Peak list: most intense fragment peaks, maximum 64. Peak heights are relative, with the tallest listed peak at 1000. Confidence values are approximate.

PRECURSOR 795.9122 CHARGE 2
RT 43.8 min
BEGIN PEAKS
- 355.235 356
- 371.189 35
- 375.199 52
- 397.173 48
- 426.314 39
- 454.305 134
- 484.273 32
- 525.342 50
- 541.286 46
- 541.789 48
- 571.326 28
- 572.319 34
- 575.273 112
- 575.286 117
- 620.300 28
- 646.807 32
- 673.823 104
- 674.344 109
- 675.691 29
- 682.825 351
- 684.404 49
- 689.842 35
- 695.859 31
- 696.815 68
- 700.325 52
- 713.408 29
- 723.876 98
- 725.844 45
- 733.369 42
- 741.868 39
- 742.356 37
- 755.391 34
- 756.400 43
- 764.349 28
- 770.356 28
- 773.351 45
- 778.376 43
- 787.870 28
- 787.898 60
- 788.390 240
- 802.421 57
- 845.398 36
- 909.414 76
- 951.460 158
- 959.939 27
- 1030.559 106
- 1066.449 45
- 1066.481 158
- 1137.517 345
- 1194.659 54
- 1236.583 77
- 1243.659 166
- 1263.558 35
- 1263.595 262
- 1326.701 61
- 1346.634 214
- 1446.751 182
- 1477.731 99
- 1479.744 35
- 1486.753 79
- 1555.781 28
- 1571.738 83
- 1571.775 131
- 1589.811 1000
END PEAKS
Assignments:
355.235 b3
682.825 y12²⁺
1137.517 y10
788.390 y7
1346.634 y12-H2O
951.460 y8
1066.481 y9
454.305 b4
575.273 y5
674.344 y6
673.823 y12-H2O²⁺
1477.731 y13
1236.583 y11
375.199 y3
525.342 b5
Ranked matches:
* LLQVADYNVAEAER [almost certain, 99%]
Chemical formula: C69H111N19O24 | Share of listed intensity explained: 40% | Bonds covered: 10 of 13 | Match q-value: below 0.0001 | Precursor neutral mass: 1589.810 Da

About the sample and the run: Cleavage enzyme: trypsin. The mass spectrometer was timsTOF Pro.